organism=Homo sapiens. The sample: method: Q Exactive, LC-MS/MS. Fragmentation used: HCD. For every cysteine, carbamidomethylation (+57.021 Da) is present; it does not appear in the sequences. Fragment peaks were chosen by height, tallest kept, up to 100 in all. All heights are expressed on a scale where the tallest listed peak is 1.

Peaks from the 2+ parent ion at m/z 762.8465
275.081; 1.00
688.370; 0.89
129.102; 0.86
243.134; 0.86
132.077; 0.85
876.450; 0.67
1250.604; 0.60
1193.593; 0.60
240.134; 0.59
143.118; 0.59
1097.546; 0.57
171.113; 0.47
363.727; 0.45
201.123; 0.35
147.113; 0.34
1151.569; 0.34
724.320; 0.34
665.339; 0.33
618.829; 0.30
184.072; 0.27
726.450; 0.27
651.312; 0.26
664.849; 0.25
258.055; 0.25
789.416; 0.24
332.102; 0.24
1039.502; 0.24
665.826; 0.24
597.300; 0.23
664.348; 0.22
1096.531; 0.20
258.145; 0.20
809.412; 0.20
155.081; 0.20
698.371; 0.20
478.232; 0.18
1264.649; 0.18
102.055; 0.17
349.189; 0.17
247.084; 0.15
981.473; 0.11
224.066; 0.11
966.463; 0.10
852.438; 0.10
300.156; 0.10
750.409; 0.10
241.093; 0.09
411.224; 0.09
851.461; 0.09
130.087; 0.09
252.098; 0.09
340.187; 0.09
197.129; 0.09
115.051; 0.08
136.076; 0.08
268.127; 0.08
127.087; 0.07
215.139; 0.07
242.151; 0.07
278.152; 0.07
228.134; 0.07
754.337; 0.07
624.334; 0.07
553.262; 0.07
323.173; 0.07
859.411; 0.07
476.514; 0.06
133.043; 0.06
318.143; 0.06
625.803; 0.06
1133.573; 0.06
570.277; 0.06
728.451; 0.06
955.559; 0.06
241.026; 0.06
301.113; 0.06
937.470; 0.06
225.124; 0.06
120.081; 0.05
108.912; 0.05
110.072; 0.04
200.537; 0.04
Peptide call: NCGPGYSTPLEAMK [99%]
Theoretical neutral mass: 1523.6749 Da; Explained intensity: 42%; Backbone bonds with an ion: 11 of 13; Protein: Methanethiol oxidase (SELENBP1, Q13228); Taxon: Homo sapiens; Precursor neutral mass: 1523.678 Da
Interpreted peaks:
E immonium 102.06
y1-H2O 129.10
y1-NH3 130.09
C(cam) immonium 133.04
Y immonium 136.08
y1 147.11
a2 247.08
b2-NH3 258.06
b2 275.08
y2 278.15
internal PGY 318.14
b3 332.10
internal PLE 340.19
y3 349.19
internal PLEA 411.22
y4 478.23
y11++ 597.30
y12++ 625.80
y6 688.37
precursor-NH3++ 754.34
y7 789.42
y8-NH3 859.41
y8 876.45
y9 1039.50
y10 1096.53
y11 1193.59
y12 1250.60